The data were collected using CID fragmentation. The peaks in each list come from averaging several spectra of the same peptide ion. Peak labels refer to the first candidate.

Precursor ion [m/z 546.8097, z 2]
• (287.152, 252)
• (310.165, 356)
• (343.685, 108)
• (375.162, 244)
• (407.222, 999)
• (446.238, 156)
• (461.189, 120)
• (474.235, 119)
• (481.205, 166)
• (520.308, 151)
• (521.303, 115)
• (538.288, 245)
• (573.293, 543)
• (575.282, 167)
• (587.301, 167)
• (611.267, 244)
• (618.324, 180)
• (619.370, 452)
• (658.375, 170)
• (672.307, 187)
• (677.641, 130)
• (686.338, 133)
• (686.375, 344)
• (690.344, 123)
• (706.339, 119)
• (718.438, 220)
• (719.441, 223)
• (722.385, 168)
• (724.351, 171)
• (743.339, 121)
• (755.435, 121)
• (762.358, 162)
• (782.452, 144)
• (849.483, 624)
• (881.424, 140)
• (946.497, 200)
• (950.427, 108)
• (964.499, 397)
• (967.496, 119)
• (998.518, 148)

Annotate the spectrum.
310.165 = y(2) +YK, 407.222 = y(3) +P, 520.308 = y(4) +L, 619.370 = y(5) +V, 718.438 = y(6) +V, 849.483 = y(7) +M, 964.499 = y(8) +D, 375.162 = b(3) +KDM, 474.235 = b(4) +V, 573.293 = b(5) +V, 287.152 = b(5)++, 686.375 = b(6) +L, 343.685 = b(6)++, 946.497 = b(8) +PY, 446.238 = a(4), 658.375 = a(6), 538.288 = precursor-NH3++

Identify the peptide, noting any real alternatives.
  KDMVVLPYK: almost certain

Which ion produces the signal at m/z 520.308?
The peak at m/z 520.308 comes from y(4), that is, the last 4 residues (LPYK), charge 1+.

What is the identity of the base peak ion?
Ion: y(3). m/z: 407.222. Corresponds to the last 3 residues (PYK), charge 1+.

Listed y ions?
y2, y3, y4, y5, y6, y7 and y8.